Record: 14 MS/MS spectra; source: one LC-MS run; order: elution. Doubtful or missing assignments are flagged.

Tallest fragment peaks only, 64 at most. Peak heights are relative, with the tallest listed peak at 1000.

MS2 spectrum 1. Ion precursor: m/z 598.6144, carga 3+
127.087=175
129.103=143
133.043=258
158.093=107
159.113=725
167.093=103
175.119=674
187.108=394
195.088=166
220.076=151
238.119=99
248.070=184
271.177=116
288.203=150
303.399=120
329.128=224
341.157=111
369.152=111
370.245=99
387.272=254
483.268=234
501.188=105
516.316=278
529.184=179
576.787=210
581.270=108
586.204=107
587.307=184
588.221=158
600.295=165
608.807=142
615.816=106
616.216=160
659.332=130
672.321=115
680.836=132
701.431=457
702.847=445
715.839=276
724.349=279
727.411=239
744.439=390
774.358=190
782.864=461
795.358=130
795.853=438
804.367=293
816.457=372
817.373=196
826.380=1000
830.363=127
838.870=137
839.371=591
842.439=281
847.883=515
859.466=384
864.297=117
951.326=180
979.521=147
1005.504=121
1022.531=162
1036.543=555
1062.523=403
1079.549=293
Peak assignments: no assignments
Possible identities: no reliable match

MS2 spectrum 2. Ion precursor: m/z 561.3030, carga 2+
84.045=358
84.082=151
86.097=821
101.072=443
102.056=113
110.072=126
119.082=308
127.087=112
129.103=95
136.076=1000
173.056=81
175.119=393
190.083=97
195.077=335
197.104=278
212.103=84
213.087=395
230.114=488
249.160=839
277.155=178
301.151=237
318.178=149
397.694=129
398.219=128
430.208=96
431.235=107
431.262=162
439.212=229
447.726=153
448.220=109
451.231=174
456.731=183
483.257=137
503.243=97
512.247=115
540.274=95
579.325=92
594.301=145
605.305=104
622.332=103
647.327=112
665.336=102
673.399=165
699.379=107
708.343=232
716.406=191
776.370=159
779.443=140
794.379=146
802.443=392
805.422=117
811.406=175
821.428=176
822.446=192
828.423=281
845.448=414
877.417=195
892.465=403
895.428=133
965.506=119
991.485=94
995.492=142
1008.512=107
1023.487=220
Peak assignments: 175.119 is y1 +R, 716.406 is y5, 845.448 is y6 +E, 1008.512 is y7 +Y, 277.155 is b2 +LY, 699.379 is y5-NH3, 828.423 is y6-NH3, 991.485 is y7-NH3, 249.160 is a2, 84.045 is E-H2O immonium, 86.097 is L/I immonium, 102.056 is E immonium, 136.076 is Y immonium
Possible identities:
- LYENK[+57.0215]IER: 0.40
- LYENKIE[+57.0215]R: 0.35
The fragments leave the site open.

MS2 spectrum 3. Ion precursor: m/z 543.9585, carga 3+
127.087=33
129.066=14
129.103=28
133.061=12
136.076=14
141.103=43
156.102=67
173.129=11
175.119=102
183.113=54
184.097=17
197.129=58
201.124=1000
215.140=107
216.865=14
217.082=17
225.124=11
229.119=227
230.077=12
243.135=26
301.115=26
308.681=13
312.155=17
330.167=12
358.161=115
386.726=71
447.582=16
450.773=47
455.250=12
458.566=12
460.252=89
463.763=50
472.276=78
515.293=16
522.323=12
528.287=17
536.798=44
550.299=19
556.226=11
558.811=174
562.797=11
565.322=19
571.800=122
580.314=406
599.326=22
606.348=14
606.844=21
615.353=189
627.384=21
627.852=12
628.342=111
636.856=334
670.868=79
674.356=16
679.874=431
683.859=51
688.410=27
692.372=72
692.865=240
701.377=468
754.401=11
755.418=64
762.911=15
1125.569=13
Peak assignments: 175.119 is y1 +R, 460.252 is y4 +PST, 308.681 is y5^2+ +R, 386.726 is y7^2+ +GV, 472.276 is y8^2+ +K[+43.0058], 536.798 is y9^2+ +E, 580.314 is y10^2+ +S, 636.856 is y11^2+ +I, 701.377 is y12^2+ +E, 229.119 is b2 +DI, 358.161 is b3 +E, 599.326 is y5-NH3, 755.418 is y7-NH3, 463.763 is y8-NH3^2+, 528.287 is y9-NH3^2+, 571.800 is y10-NH3^2+, 627.852 is y11-H2O^2+, 628.342 is y11-NH3^2+, 692.372 is y12-H2O^2+, 692.865 is y12-NH3^2+, 201.124 is a2, 330.167 is a3, 215.140 is internal IE-CO, 217.082 is internal SE, 225.124 is internal IE-H2O, 243.135 is internal IE
Possible identities:
- DIEISEK[+43.0058]GVRPSTR: 0.90

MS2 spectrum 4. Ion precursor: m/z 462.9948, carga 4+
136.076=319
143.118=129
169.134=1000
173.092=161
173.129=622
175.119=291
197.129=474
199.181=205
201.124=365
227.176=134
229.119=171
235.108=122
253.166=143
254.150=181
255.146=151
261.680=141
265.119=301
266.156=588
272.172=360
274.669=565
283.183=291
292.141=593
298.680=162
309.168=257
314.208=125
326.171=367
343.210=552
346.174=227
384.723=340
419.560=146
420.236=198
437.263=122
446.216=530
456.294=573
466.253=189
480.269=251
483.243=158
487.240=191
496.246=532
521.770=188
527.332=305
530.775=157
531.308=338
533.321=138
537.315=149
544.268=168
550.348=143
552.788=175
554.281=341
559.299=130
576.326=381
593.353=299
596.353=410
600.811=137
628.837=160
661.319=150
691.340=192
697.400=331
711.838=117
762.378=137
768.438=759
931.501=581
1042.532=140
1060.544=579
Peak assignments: 175.119 is y1 +R, 483.243 is y4 +GH[+57.0215]G, 554.281 is y5 +A, 691.340 is y6 +H, 346.174 is y6^2+, 762.378 is y7 +A, 496.246 is y10^2+ +GTA, 552.788 is y11^2+ +I, 711.838 is y14^2+ +ASC[+57.0215], 201.124 is b2 +TV, 314.208 is b3 +L, 487.240 is y10-H2O^2+, 173.129 is a2
Possible identities:
- TVLLASC[+57.0215]IGTAAHAGH[+57.0215]GR: 0.70

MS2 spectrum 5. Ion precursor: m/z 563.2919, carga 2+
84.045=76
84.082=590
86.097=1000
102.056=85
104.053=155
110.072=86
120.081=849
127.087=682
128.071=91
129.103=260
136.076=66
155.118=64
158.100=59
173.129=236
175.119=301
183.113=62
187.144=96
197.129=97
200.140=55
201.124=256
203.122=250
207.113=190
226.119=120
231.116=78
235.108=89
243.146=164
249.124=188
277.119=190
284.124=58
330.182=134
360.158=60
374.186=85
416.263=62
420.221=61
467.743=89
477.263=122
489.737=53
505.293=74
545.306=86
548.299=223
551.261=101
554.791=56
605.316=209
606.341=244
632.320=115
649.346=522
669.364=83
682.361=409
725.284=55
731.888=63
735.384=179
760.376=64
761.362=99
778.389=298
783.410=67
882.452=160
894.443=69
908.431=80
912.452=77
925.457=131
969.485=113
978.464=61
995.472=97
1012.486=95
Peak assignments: 175.119 is y1 +R, 477.263 is y3 +MK[+43.0058], 548.299 is y4 +A, 649.346 is y5 +T, 778.389 is y6 +E, 925.457 is y7 +F, 1012.486 is y8 +S, 201.124 is b2 +LS, 632.320 is y5-NH3, 760.376 is y6-H2O, 761.362 is y6-NH3, 908.431 is y7-NH3, 995.472 is y8-NH3, 183.113 is b2-H2O, 330.182 is b3-H2O, 173.129 is a2, 207.113 is internal SF-CO, 235.108 is internal SF, 249.124 is internal FE-CO, 277.119 is internal FE, 374.186 is internal AMK[+43.0058], 84.045 is E-H2O immonium, 86.097 is L/I immonium, 102.056 is E immonium, 104.053 is M immonium, 120.081 is F immonium
Possible identities:
- LSFETAMK[+43.0058]R: 0.90

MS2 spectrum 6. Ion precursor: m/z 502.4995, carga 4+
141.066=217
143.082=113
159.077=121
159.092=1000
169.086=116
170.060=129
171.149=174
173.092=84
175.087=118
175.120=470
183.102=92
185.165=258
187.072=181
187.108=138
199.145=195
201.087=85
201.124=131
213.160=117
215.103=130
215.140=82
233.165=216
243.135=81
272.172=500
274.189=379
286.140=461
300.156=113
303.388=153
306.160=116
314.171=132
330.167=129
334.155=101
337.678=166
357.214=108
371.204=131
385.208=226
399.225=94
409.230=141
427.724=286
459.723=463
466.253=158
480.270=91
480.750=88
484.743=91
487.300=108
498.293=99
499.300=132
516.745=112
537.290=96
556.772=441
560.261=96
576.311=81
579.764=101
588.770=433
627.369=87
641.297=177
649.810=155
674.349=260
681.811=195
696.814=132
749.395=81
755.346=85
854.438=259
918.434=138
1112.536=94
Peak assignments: 175.120 is y1 +R, 272.172 is y2 +P, 466.253 is y3 +H[+57.0215], 537.290 is y4 +A, 674.349 is y5 +H, 337.678 is y5^2+, 918.434 is y7 +PM[+15.9949], 459.723 is y7^2+, 516.745 is y8^2+ +N, 560.261 is y9^2+ +S, 588.770 is y10^2+ +G, 681.811 is y11^2+ +W, 755.346 is y12^2+ +F, 187.072 is b2 +AD, 286.140 is b3 +V, 385.208 is b4 +V, 498.293 is b5 +L, 854.438 is y7-CH4SO, 427.724 is y7-CH4SO^2+, 484.743 is y8-CH4SO^2+, 1112.536 is y10-CH4SO, 556.772 is y10-CH4SO^2+, 579.764 is y10-H2O^2+, 649.810 is y11-CH4SO^2+, 159.077 is a2, 357.214 is a4, 171.149 is internal VV-CO, 185.165 is internal VL-CO, 187.108 is internal DV-CO, 199.145 is internal VV, 213.160 is internal VL, 215.103 is internal DV, 306.160 is internal FW-CO, 314.171 is internal DVV, 334.155 is internal FW, 159.092 is W immonium
Possible identities:
- ADVVLFWGSNPM[+15.9949]HAH[+57.0215]PR: 0.50
- ADVVLFWGSNPM[+15.9949]H[+57.0215]AHPR: 0.25
The fragments leave the site open.

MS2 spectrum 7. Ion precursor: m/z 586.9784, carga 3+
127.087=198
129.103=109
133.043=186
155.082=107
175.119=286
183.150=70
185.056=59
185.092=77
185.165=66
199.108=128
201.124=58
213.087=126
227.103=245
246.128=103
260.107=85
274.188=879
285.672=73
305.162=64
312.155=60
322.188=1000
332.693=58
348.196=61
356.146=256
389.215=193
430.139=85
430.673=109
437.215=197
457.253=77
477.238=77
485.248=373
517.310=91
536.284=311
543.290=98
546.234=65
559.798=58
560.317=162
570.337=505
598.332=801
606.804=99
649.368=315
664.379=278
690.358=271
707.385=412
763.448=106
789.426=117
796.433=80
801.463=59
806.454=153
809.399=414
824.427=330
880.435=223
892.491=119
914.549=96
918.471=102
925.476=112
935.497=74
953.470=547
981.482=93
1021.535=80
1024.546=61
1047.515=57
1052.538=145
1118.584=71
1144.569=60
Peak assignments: 175.119 is y1 +R, 274.188 is y2 +V, 389.215 is y3 +D, 560.317 is y4 +K[+43.0058], 707.385 is y5 +F, 806.454 is y6 +V, 935.497 is y7 +E, 485.248 is b4, 598.332 is b5 +L, 348.196 is b6^2+ +P, 824.427 is b7 +E, 953.470 is b8 +E, 477.238 is b8^2+, 1052.538 is b9 +V, 543.290 is y4-NH3, 690.358 is y5-NH3, 789.426 is y6-NH3, 918.471 is y7-NH3, 1047.515 is y8-NH3, 1144.569 is y9-NH3, 457.253 is a4, 570.337 is a5, 796.433 is a7, 925.476 is a8, 1024.546 is a9, 199.108 is internal PE-CO, 227.103 is internal PE, 356.146 is internal PEE
Possible identities:
- AREQLPEEVFK[+43.0058]DVR: 0.90

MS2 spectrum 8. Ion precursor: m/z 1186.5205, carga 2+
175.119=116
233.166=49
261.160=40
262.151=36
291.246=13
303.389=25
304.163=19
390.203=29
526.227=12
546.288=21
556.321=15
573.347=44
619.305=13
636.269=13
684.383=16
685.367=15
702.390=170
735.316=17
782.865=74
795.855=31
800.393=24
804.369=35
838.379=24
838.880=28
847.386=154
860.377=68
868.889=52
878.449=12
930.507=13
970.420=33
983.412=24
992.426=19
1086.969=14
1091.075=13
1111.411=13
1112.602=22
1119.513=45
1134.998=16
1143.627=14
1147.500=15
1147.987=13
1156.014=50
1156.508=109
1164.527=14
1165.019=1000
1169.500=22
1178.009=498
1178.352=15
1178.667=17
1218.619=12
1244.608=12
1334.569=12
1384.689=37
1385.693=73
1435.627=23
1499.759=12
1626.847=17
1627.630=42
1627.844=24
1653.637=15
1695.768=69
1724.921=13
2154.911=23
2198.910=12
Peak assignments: 175.119 is y1 +R, 304.163 is y2 +E, 573.347 is y4 +IR, 702.390 is y5 +E, 930.507 is y7 +LD, 804.369 is y12^2+, 868.889 is y13^2+ +E, 261.160 is b2 +FL, 390.203 is b3 +E, 636.269 is b5 +MD, 1111.411 is b9, 556.321 is y4-NH3, 684.383 is y5-H2O, 685.367 is y5-NH3, 800.393 is y6-NH3, 1244.608 is y9-NH3, 795.855 is y12-NH3^2+, 860.377 is y13-NH3^2+, 983.412 is y15-NH3^2+, 1653.637 is b13-NH3, 233.166 is a2, 1178.009 is precursor-NH3^2+
Possible identities:
- FLEMDEGC[+57.0215]EC[+57.0215]K[+43.0058]LDEIRER: 0.90

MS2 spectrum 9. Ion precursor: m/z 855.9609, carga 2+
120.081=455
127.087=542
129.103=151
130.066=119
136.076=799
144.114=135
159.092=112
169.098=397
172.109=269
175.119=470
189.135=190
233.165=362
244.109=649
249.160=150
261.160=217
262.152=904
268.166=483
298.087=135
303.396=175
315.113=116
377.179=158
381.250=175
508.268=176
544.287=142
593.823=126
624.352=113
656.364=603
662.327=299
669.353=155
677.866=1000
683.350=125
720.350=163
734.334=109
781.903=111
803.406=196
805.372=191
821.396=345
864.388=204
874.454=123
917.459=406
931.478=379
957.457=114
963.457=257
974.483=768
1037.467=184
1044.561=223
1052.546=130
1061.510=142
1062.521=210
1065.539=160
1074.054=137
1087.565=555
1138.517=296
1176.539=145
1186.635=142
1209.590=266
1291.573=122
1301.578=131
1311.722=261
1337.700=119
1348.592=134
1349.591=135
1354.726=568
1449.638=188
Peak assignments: 175.119 is y1 +R, 683.350 is y5, 917.459 is y7 +PH, 974.483 is y8 +G, 1087.565 is y9 +L, 544.287 is y9^2+, 1186.635 is y10 +V, 593.823 is y10^2+, 1354.726 is y12 +PA, 677.866 is y12^2+, 244.109 is b2 +WG, 624.352 is b6, 957.457 is y8-NH3, 1337.700 is y12-NH3, 669.353 is y12-NH3^2+, 268.166 is internal GIP, 381.250 is internal IPAV, 136.076 is Y immonium, 159.092 is W immonium
Possible identities:
- WGIPAVLGPHSSK[+43.0058]YR: 0.80

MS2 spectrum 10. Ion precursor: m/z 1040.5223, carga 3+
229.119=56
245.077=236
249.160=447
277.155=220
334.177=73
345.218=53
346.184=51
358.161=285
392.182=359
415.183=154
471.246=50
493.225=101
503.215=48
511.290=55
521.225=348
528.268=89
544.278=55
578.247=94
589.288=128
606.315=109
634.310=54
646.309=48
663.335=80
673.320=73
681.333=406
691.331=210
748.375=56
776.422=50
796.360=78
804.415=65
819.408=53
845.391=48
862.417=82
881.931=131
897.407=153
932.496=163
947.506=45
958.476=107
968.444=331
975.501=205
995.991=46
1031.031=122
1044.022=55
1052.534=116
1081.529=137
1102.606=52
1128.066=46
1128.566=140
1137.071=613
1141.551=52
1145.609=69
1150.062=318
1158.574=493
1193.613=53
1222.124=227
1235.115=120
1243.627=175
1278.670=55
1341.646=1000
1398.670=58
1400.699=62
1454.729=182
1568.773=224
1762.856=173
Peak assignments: 346.184 is y3 +GNR, 681.333 is y6 +STF, 796.360 is y7 +D, 897.407 is y8 +T, 968.444 is y9 +A, 1081.529 is y10 +I, 1341.646 is y12 +PY, 1454.729 is y13 +L, 1568.773 is y14 +N, 995.991 is y17^2+ +GK[+100.0160]H, 1052.534 is y18^2+ +L, 1158.574 is y20^2+ +PD, 1243.627 is y22^2+ +GI, 277.155 is b2 +YL, 392.182 is b3 +D, 521.225 is b4 +E, 634.310 is b5 +I, 691.331 is b6 +G, 804.415 is b7 +I, 958.476 is y16-H2O^2+, 1044.022 is y18-NH3^2+, 1150.062 is y20-NH3^2+, 1235.115 is y22-NH3^2+, 503.215 is b4-H2O, 673.320 is b6-H2O, 249.160 is a2, 606.315 is a5, 663.335 is a6, 776.422 is a7, 229.119 is internal LD, 245.077 is internal DE, 358.161 is internal LDE, 415.183 is internal DEIG, 471.246 is internal LDEI
Possible identities:
- YLDEIGIPDLGK[+100.0160]HNLPYIATDSTFGNR: 0.85

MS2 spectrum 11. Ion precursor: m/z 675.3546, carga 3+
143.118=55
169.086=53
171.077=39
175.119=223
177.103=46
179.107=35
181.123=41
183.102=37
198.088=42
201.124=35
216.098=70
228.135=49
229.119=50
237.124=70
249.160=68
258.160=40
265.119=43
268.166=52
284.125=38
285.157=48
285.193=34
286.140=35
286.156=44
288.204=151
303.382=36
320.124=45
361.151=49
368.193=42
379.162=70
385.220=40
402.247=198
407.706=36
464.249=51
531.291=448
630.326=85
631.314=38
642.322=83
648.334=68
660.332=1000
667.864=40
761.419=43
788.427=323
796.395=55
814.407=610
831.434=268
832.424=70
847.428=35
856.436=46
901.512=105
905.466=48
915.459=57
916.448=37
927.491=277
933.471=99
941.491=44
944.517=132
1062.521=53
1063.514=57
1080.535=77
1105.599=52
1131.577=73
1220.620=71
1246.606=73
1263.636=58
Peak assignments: 175.119 is y1 +R, 288.204 is y2 +I, 402.247 is y3 +N, 531.291 is y4 +E, 660.332 is y5 +E, 831.434 is y6 +K[+43.0058], 944.517 is y7 +L, 1263.636 is y10 +DGF, 648.334 is b6, 761.419 is b7 +L, 933.471 is b9 +DG, 1080.535 is b10 +F, 385.220 is y3-NH3, 642.322 is y5-H2O, 814.407 is y6-NH3, 407.706 is y6-NH3^2+, 927.491 is y7-NH3, 464.249 is y7-NH3^2+, 1131.577 is y9-NH3, 1246.606 is y10-NH3, 630.326 is b6-H2O, 631.314 is b6-NH3, 915.459 is b9-H2O, 916.448 is b9-NH3, 1062.521 is b10-H2O, 1063.514 is b10-NH3, 198.088 is internal NT-H2O, 201.124 is internal LD-CO, 216.098 is internal NT, 228.135 is internal IN, 229.119 is internal LD, 237.124 is internal TY-CO, 265.119 is internal TY, 285.157 is internal GIN, 285.193 is internal LK[+43.0058], 286.140 is internal LDG, 320.124 is internal DGF, 361.151 is internal NTY-H2O, 379.162 is internal NTY
Possible identities:
- VGINTYLDGFLK[+43.0058]EENIR: 0.90

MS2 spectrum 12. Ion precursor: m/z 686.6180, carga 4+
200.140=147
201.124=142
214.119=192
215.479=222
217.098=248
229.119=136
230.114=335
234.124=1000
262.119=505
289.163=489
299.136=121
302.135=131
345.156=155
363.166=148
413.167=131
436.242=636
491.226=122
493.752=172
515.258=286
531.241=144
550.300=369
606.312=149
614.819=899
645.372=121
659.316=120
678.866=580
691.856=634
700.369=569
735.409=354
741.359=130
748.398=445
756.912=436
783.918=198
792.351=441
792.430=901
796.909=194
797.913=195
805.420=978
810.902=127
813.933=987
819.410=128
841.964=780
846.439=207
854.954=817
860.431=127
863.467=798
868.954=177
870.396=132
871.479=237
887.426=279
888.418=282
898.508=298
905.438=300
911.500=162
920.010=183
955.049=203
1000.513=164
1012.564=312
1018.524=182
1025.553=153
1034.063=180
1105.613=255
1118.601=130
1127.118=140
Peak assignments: 289.163 is y2 +NR, 515.258 is y4 +PE, 871.479 is y7 +LSR, 436.242 is y7^2+, 493.752 is y8^2+ +D, 550.300 is y9^2+ +L, 614.819 is y10^2+ +E, 700.369 is y11^2+ +K[+43.0058], 756.912 is y12^2+ +L, 813.933 is y13^2+ +N, 863.467 is y14^2+ +V, 920.010 is y15^2+ +I, 1034.063 is y17^2+ +DL, 1127.118 is y19^2+ +SV, 262.119 is b2 +NF, 363.166 is b3 +T, 491.226 is b4 +Q, 792.351 is b7 +SVD, 905.438 is b8 +L, 1018.524 is b9 +I, 741.359 is y6-NH3, 606.312 is y10-NH3^2+, 691.856 is y11-NH3^2+, 748.398 is y12-NH3^2+, 805.420 is y13-NH3^2+, 854.954 is y14-NH3^2+, 911.500 is y15-NH3^2+, 1025.553 is y17-NH3^2+, 1118.601 is y19-NH3^2+, 345.156 is b3-H2O, 659.316 is b6-H2O, 887.426 is b8-H2O, 888.418 is b8-NH3, 1000.513 is b9-H2O, 234.124 is a2, 201.124 is internal LS, 214.119 is internal VN, 229.119 is internal DL, 230.114 is internal TQ, 302.135 is internal SVD
Possible identities:
- NFTQSVDLIVNLK[+43.0058]ELDLSRPENR: 0.90

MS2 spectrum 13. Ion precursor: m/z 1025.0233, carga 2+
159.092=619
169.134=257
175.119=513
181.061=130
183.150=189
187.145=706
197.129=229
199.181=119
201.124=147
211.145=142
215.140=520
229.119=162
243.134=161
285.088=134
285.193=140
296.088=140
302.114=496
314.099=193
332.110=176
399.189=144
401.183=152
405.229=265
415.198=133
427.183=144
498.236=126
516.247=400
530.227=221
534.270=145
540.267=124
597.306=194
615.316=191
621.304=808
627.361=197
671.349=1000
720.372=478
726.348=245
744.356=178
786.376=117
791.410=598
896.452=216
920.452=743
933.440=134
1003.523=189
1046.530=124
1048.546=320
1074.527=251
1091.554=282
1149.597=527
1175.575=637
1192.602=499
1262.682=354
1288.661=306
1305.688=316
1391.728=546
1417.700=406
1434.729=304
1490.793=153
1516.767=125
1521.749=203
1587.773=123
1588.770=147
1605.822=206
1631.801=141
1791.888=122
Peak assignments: 175.119 is y1 +R, 405.229 is y3 +MV, 534.270 is y4 +E, 621.304 is y5 +S, 720.372 is y6 +V, 791.410 is y7 +A, 920.452 is y8 +E, 1091.554 is y9 +K[+43.0058], 1192.602 is y10 +T, 1305.688 is y11 +L, 1434.729 is y12 +E, 215.140 is b2 +TI, 516.247 is b4 +WD, 615.316 is b5 +V, 744.356 is b6 +E, 1074.527 is y9-NH3, 1175.575 is y10-NH3, 1288.661 is y11-NH3, 1417.700 is y12-NH3, 1516.767 is y13-NH3, 1631.801 is y14-NH3, 197.129 is b2-H2O, 498.236 is b4-H2O, 597.306 is b5-H2O, 726.348 is b6-H2O, 187.145 is a2, 201.124 is internal VE-CO, 229.119 is internal VE, 243.134 is internal EL, 302.114 is internal WD, 401.183 is internal WDV, 415.198 is internal IWD, 530.227 is internal WDVE, 159.092 is W immonium
Possible identities:
- TIWDVELTK[+43.0058]EAVSEMVR: 0.90

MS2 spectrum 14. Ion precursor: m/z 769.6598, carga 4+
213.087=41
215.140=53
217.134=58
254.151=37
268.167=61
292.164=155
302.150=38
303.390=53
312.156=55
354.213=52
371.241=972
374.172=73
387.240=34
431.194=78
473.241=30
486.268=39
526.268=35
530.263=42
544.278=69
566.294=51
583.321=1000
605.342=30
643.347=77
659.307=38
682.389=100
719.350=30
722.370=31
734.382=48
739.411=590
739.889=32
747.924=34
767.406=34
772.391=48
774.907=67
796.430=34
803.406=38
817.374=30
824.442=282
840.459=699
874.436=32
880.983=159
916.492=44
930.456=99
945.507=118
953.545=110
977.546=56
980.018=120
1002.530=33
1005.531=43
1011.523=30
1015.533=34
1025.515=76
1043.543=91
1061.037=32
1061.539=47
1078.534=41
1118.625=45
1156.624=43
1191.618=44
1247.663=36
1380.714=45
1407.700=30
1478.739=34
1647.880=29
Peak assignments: 371.241 is y3 +PVR, 486.268 is y4 +D, 583.321 is y5 +P, 292.164 is y5^2+, 682.389 is y6 +V, 739.411 is y7 +G, 840.459 is y8 +T, 953.545 is y9 +I, 268.167 is b3 +IGP, 544.278 is b5 +FE, 643.347 is b6 +V, 772.391 is b7 +E, 930.456 is b9 +SA, 1043.543 is b10 +L, 1156.624 is b11 +I, 1380.714 is b13 +SH, 774.907 is b15^2+ +PA, 1647.880 is b16 +V, 824.442 is b16^2+, 880.983 is b17^2+ +L, 945.507 is b18^2+ +E, 1025.515 is b19^2+ +C[+57.0215], 1061.037 is b20^2+ +A, 354.213 is y3-NH3, 566.294 is y5-NH3, 526.268 is b5-H2O, 213.087 is internal PD, 215.140 is internal IT, 254.151 is internal GVP, 302.150 is internal GPF, 312.156 is internal VPD, 374.172 is internal PFE, 431.194 is internal GPFE, 473.241 is internal PFEV, 1061.539 is b20^2+ iso1
Possible identities:
- IGPFEVESALISHPAVLEC[+57.0215]AITGVPDPVR selected as M+2: 0.99

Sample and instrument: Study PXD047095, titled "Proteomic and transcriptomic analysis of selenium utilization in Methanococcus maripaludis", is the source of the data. Species sampled: Methanococcus maripaludis. The study asks which genes and proteins of the methanogenic archaeon Methanococcus maripaludis respond to selenium supply. Five replicate cultures grown with selenite (culture 0) were serially passaged eight times in selenium-free medium (cultures 1 to 8), and the proteome and transcriptome of selenium-adequate and selenium-depleted cells were compared. Selenium sources and putative transporter mutants were further tested with a reporter strain. Cell pellets lysed in urea/thiourea, reduced with DTT, alkylated with iodoacetamide, trypsin digested, ZipTip C18 desalted; nanoLC on Acclaim PepMap C18 with label-free DDA on a Q Exactive HF via NanoMate. Experimental condition: strain: JJ (DSM 2067); genome: CP026606; material: cells; medium: McSe medium. Digestion of the proteins employed trypsin. Fragmented by HCD.